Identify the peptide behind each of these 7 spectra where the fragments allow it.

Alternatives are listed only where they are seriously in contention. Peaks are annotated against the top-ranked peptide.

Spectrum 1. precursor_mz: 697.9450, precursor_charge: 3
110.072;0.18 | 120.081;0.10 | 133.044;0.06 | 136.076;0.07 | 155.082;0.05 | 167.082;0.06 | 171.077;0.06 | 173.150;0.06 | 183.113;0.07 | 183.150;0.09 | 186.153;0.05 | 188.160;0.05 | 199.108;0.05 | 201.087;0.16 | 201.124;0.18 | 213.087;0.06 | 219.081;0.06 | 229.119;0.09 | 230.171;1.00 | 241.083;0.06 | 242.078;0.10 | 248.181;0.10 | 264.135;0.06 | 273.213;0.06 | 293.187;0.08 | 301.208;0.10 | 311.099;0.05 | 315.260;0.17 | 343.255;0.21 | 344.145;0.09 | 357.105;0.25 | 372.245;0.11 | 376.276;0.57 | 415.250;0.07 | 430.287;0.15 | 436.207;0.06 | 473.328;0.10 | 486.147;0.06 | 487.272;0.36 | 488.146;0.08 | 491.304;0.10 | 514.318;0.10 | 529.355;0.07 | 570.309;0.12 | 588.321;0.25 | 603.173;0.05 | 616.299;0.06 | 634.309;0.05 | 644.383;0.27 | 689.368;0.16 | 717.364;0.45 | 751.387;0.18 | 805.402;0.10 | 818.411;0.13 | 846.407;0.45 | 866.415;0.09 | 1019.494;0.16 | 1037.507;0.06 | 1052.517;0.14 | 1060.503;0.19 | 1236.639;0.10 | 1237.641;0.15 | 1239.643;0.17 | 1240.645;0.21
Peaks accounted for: none made
Match: no peptide assigned

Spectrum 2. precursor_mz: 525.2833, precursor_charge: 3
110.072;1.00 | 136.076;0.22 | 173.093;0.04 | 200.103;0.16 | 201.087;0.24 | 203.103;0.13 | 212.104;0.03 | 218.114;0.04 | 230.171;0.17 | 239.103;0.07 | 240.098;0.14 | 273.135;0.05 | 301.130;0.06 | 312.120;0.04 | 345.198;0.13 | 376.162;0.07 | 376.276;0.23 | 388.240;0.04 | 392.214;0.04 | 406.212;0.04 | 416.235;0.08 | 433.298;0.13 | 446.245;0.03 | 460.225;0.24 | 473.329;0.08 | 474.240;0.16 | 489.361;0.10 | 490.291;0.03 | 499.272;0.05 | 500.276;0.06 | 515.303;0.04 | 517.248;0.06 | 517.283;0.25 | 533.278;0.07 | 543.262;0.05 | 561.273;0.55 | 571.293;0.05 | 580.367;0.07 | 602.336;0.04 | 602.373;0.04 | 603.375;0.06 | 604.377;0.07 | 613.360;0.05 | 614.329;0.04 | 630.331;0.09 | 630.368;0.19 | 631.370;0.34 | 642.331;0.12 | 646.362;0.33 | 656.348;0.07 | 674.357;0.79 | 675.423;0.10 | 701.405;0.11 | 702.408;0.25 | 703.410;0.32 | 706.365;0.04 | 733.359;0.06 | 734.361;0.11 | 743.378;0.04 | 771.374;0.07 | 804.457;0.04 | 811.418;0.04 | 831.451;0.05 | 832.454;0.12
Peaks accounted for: none made
Match: unidentified

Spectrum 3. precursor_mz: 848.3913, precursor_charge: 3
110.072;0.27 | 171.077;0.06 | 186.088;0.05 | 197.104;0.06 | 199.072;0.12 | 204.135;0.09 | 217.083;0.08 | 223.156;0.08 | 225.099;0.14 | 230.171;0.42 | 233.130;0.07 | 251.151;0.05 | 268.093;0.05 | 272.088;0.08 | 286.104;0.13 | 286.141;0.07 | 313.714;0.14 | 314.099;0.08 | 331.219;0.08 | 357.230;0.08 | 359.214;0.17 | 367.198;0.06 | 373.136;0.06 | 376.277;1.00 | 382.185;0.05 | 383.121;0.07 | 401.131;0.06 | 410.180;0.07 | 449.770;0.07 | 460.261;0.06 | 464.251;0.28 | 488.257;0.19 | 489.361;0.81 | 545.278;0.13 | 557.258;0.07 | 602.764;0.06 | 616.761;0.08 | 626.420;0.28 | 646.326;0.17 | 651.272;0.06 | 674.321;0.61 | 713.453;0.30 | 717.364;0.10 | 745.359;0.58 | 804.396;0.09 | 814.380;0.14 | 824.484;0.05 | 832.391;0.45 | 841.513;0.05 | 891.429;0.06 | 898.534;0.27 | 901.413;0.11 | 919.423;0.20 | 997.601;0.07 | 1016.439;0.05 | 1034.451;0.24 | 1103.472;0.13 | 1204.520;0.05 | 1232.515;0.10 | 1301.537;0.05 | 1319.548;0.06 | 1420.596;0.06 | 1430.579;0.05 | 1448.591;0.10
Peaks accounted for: [(376.28, "y1"), (489.36, "y2"), (626.42, "y3"), (313.71, "y3++"), (713.45, "y4"), (357.23, "y4++"), (841.51, "y5"), (898.53, "y6"), (449.77, "y6++"), (997.60, "y7"), (359.21, "b1"), (488.26, "b2"), (545.28, "b3"), (674.32, "b4"), (745.36, "b5"), (832.39, "b6"), (919.42, "b7"), (1034.45, "b8"), (824.48, "y5-NH3"), (814.38, "b6-H2O"), (901.41, "b7-H2O"), (1016.44, "b8-H2O"), (1103.47, "b9-H3PO4"), (1232.52, "b10-H3PO4"), (1319.55, "b11-H3PO4"), (1448.59, "b12-H3PO4"), (331.22, "a1"), (460.26, "a2"), (646.33, "a4"), (717.36, "a5"), (804.40, "a6"), (891.43, "a7"), (186.09, "GQ internal"), (197.10, "SH-CO internal"), (199.07, "ES-H2O internal"), (217.08, "ES internal"), (223.16, "HI-CO internal"), (225.10, "SH internal"), (251.15, "HI internal"), (286.14, "EVG internal"), (410.18, "GQSH internal"), (110.07, "immonium H"), (230.17, "intact tag")]
Match: [TMT6plex]-EEGEASSDS[Phospho]ESEVGQSHIK[TMT6plex] (prob. 75%); alternatively [TMT6plex]-EEGEASSDSES[Phospho]EVGQSHIK[TMT6plex] (prob. 25%)
Protein: NK-tumor recognition protein (Nktr, P30415) | Residues: 903-921 | Taxon: Mus musculus

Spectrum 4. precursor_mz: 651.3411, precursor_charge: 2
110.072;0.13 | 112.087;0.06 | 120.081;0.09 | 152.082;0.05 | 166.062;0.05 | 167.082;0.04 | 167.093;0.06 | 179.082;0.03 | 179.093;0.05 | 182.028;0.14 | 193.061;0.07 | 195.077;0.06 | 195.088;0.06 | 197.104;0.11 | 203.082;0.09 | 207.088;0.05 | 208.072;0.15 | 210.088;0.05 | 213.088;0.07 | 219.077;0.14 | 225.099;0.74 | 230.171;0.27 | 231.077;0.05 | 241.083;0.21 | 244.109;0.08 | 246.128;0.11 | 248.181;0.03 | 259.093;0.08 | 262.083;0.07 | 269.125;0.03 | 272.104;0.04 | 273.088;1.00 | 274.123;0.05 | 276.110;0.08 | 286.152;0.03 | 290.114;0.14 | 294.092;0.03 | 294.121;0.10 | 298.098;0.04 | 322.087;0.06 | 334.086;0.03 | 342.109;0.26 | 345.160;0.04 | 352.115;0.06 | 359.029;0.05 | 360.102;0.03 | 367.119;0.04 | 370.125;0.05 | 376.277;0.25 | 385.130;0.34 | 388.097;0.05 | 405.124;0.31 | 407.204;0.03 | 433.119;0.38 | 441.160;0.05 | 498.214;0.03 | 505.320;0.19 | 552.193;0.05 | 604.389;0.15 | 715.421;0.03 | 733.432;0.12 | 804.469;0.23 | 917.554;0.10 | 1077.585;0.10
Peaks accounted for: none made
Match: unknown

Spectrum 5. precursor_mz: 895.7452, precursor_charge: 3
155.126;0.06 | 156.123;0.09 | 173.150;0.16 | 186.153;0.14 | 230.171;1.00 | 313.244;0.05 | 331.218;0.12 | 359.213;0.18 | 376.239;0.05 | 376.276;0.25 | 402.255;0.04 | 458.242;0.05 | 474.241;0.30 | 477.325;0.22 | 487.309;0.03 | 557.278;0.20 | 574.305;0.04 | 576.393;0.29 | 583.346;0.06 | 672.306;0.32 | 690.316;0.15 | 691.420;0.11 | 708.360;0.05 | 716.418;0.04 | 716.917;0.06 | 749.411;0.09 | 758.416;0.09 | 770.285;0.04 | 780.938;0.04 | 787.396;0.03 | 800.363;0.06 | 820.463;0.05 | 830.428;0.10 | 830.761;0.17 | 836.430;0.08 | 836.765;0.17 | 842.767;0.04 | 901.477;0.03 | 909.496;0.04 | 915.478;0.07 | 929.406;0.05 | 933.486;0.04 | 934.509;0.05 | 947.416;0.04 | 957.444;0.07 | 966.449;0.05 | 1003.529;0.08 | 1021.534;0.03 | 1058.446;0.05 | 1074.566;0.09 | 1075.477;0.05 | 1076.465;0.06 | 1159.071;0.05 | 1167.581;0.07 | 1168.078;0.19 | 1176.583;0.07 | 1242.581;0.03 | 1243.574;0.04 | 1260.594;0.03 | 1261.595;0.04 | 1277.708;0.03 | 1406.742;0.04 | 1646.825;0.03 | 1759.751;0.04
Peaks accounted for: [(376.28, "y1"), (477.33, "y2"), (576.39, "y3"), (691.42, "y4"), (820.46, "y5"), (934.51, "y6"), (359.21, "b1"), (474.24, "b2"), (770.29, "b4"), (1003.53, "y7-H3PO4"), (1074.57, "y8-H3PO4"), (716.42, "y9-H3PO4++"), (780.94, "y10-H3PO4++"), (909.50, "y12-H3PO4++"), (557.28, "b3-H3PO4"), (672.31, "b4-H3PO4"), (800.36, "b5-H3PO4"), (929.41, "b6-H3PO4"), (1058.45, "b7-H3PO4"), (708.36, "b8-H3PO4++"), (331.22, "a1"), (487.31, "EK[TMT6plex] internal"), (230.17, "intact tag"), (716.92, "y9-H3PO4++ iso1")]
Match: [TMT6plex]-EDT[Phospho]DQEEK[TMT6plex]AS[Phospho]NEDVTK[TMT6plex] (prob. 99%)
Modifications: a TMT 6/10/11-plex tag on the N-terminus, phosphorylation on T3, a TMT 6/10/11-plex tag on K8, phosphorylation on S10 and a TMT 6/10/11-plex tag on K16 | Bonds covered: 9 of 15 | Protein: PC4 and SFRS1-interacting protein (Psip1, Q99JF8) | Residues: 120-135 | Taxon: Mus musculus | Order not fixed by the main ion series: T3-D4, Q5-S10

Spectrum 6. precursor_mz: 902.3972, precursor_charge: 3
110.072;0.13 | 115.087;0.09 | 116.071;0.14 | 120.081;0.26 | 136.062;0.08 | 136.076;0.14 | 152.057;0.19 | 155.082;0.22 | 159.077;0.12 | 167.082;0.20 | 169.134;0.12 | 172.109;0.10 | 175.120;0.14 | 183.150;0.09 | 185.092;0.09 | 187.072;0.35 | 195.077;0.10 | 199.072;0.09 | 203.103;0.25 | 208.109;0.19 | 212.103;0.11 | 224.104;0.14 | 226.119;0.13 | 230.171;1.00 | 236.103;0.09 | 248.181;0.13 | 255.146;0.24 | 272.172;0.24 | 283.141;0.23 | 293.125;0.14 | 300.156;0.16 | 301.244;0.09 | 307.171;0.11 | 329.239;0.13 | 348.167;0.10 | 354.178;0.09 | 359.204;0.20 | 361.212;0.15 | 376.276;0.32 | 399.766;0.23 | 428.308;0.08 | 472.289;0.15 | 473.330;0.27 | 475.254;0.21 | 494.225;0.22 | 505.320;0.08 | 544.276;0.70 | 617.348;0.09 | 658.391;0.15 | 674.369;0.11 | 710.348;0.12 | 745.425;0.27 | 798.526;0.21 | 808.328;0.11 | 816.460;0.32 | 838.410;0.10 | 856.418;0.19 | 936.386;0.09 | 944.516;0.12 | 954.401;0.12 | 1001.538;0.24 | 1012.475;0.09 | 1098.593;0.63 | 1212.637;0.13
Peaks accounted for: [(175.12, "y1"), (272.17, "y2"), (359.20, "y3"), (472.29, "y4"), (658.39, "y6"), (745.43, "y7"), (816.46, "y8"), (944.52, "y9"), (1001.54, "y10"), (1098.59, "y11"), (1212.64, "y12"), (361.21, "b1"), (475.25, "b2"), (954.40, "b6"), (255.15, "y2-NH3"), (544.28, "b3-H3PO4"), (808.33, "b5-H2O"), (856.42, "b6-H3PO4"), (936.39, "b6-H2O"), (283.14, "PGQ internal"), (354.18, "PGQA internal"), (230.17, "intact tag")]
Match: [TMT6plex]-MNS[Phospho]PSQSS[Phospho]PGMNPGQASSVLSPR (prob. 85%); alternatively [TMT6plex]-MNS[Phospho]PSQS[Phospho]SPGMNPGQASSVLSPR (prob. 15%)
Modifications: a TMT 6/10/11-plex tag on the N-terminus, phosphorylation on S3 and phosphorylation on S8 | Bonds covered: 14 of 22 | Protein: Nuclear receptor coactivator 2 (Ncoa2, Q61026) | Residues: 467-489 | Taxon: Mus musculus | Order not fixed by the main ion series: S3-Q6, S7-M11, S18-V19

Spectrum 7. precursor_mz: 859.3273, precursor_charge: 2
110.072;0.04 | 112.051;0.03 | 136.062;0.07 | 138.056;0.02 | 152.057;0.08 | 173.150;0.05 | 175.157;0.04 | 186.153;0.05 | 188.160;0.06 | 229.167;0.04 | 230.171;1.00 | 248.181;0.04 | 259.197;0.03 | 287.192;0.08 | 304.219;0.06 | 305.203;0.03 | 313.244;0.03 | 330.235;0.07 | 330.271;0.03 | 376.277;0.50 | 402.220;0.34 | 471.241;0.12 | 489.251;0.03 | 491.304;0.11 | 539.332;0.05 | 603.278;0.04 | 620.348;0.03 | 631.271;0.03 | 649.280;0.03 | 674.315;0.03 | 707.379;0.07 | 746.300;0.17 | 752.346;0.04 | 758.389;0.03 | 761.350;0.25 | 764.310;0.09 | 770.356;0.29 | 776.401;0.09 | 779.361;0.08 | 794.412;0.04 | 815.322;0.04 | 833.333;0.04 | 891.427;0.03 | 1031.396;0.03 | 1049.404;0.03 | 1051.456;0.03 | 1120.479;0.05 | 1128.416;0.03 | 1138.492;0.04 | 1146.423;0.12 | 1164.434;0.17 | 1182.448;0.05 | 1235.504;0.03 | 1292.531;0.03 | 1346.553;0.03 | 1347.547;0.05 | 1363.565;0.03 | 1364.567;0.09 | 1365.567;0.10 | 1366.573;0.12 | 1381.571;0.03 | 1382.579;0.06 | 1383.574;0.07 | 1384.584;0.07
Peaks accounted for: [(376.28, "y1"), (491.30, "y2"), (620.35, "y3"), (707.38, "y4"), (287.19, "b1"), (402.22, "b2"), (776.40, "y5-H3PO4"), (891.43, "y6-H3PO4"), (1051.46, "y7-H3PO4"), (471.24, "b3-H3PO4"), (631.27, "b4-H3PO4"), (746.30, "b5-H3PO4"), (259.20, "a1"), (230.17, "intact tag")]
Match: [TMT6plex]-GDS[Phospho]C[Carbamidomethyl]DS[Phospho]SEDK[TMT6plex] (prob. 70%); alternatively [TMT6plex]-GDS[Phospho]C[Carbamidomethyl]DSS[Phospho]EDK[TMT6plex] (prob. 30%)
Protein: Transcriptional regulator ATRX (Atrx, Q61687) | Residues: 1051-1060 | Taxon: Mus musculus

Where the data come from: The sample derives from Mus musculus.